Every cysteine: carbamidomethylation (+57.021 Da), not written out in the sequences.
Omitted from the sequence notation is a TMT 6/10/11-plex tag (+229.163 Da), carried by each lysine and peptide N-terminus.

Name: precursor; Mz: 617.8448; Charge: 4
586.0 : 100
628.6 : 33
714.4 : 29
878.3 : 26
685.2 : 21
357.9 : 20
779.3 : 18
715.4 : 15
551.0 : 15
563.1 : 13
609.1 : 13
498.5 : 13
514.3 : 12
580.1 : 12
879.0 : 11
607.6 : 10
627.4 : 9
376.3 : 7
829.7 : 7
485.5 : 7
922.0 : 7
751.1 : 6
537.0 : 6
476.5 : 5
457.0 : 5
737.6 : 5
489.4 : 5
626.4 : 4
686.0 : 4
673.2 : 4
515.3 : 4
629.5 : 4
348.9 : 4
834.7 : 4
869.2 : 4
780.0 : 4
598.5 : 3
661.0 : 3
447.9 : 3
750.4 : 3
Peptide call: FHISPTGMIMEGAQLHIK
Match probability: 99%
Calculated mass: 2467.3485 Da
Mass error: +0.6 ppm
Share of listed intensity explained: 77%
Bonds covered: 13 of 17
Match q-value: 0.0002
Protein's organism: Homo sapiens
Measured neutral mass: 2467.350 Da
Residues whose order the peaks leave open: F1-H2, G12-L15
Peak assignments: [(357.9, "b4²⁺"), (376.3, "y1"), (489.4, "y2"), (498.5, "y7²⁺"), (514.3, "b2"), (515.3, "b2 isotope"), (551.0, "b8²⁺"), (563.1, "y8²⁺"), (586.0, "y14³⁺"), (607.6, "b9²⁺"), (626.4, "y3"), (627.4, "b3"), (628.6, "y9²⁺"), (685.2, "y10²⁺"), (714.4, "b4"), (715.4, "b4 isotope"), (737.6, "b11²⁺"), (750.4, "y11²⁺"), (779.3, "y12²⁺"), (829.7, "y13²⁺"), (878.3, "y14²⁺")]

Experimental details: Species of origin: Homo sapiens. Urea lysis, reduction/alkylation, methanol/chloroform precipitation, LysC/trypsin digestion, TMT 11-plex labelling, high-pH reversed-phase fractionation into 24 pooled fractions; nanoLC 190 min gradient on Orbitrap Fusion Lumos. Sample details: run type: fraction series; strain: Jurkat; material: cells; health: T-cell acute lymphoblastic leukemia cell line; time: 4 hours; tmt channels: vehicle (DMSO) x3, ALV1 1 µM, ALV2 1 µM; fraction: 5. Protein cleavage by trypsin. Spectra were recorded on Orbitrap Fusion Lumos using CID fragmentation. Fragments were measured at unit resolution, so match them within 0.5 m/z.